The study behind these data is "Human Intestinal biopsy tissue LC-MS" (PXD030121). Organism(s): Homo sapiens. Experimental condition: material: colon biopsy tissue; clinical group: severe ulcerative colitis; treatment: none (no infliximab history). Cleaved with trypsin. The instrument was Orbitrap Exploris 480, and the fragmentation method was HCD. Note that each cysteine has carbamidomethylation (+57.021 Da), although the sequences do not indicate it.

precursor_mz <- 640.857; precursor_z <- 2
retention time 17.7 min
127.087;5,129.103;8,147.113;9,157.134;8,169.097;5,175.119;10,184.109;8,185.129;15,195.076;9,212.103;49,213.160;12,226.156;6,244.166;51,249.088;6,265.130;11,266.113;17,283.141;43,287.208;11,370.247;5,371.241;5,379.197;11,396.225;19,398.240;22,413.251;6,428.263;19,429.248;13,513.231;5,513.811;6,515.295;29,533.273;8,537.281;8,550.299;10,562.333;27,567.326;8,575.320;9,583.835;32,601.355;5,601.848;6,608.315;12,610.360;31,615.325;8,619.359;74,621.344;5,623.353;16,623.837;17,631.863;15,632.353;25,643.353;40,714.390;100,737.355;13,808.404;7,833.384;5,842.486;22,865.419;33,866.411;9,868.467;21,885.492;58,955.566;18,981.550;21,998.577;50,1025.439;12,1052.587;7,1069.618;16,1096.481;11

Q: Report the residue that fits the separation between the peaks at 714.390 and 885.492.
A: gap=171.102; residue=lysine (K) with carbamylation; residue mass=171.101

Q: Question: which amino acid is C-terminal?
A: Arginine (R).

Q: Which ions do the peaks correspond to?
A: 175.119 -> y1 +R, 371.241 -> y3 +PV, 428.263 -> y4 +G, 515.295 -> y5 +S, 643.353 -> y6 +Q, 714.390 -> y7 +A, 885.492 -> y8 +K[Carbamyl], 998.577 -> y9 +L, 1069.618 -> y10 +A, 583.835 -> y11^2+ +P, 212.103 -> b2 +NP, 283.141 -> b3 +A, 396.225 -> b4 +L, 567.326 -> b5 +K[Carbamyl], 868.467 -> y8-17, 981.550 -> y9-17, 1052.587 -> y10-17, 575.320 -> y11-17^2+, 195.076 -> b2-17, 265.130 -> b3-18, 266.113 -> b3-17, 379.197 -> b4-17, 550.299 -> b5-17, 184.109 -> a2, 157.134 -> internal AL-28, 169.097 -> internal PA, 185.129 -> internal AL

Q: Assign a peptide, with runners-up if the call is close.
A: NPALK[Carbamyl]AQSGPVR (90%)